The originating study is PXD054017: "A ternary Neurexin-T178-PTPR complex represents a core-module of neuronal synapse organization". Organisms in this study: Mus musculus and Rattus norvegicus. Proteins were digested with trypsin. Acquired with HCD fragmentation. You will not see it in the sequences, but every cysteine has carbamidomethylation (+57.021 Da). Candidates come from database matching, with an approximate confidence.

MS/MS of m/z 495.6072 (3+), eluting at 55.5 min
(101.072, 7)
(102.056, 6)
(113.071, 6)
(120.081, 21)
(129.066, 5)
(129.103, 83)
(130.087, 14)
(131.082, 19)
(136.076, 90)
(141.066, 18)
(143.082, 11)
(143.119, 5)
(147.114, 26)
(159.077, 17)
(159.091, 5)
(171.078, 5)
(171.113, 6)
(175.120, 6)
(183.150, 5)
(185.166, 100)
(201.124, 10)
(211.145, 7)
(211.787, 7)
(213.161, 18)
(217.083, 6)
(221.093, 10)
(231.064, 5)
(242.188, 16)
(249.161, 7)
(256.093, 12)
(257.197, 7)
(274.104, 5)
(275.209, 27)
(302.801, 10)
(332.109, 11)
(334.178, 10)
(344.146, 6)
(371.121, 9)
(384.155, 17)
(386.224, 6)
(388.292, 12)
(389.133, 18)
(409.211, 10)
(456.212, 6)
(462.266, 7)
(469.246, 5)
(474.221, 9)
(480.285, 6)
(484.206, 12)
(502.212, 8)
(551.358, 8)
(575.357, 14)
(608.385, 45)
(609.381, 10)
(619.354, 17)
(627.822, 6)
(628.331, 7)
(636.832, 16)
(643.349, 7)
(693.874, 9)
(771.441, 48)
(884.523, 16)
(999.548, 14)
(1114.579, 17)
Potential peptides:
#1 VLGTDDLYGYLKK (confidence 0.99)
Mass error: +5.1 ppm; Intensity explained: 74%; Cleavages seen: 10 of 12; Species: Rattus norvegicus; Precursor neutral mass: 1483.800 Da
Fragment assignments:
| m/z | ion |
|---|---|
| 129.103 | y1-H2O |
| 130.087 | y1-NH3 |
| 131.082 | GT-CO internal |
| 136.076 | immonium Y |
| 141.066 | GT-H2O internal |
| 143.119 | LG-CO internal |
| 147.114 | y1 |
| 159.077 | GT internal |
| 171.113 | LG internal |
| 185.166 | a2 |
| 213.161 | b2 |
| 217.083 | TD internal |
| 221.093 | YG internal |
| 242.188 | a3 |
| 256.093 | GTD-H2O internal |
| 257.197 | y2-H2O |
| 274.104 | GTD internal |
| 275.209 | y2 |
| 332.109 | TDD internal |
| 334.178 | LYG internal |
| 344.146 | DDL internal |
| 384.155 | YGY internal |
| 386.224 | y6++ |
| 388.292 | y3 |
| 389.133 | GTDD internal |
| 551.358 | y4 |
| 608.385 | y5 |
| 627.822 | y11-H2O++ |
| 636.832 | y11++ |
| 771.441 | y6 |
| 884.523 | y7 |
| 999.548 | y8 |
| 1114.579 | y9 |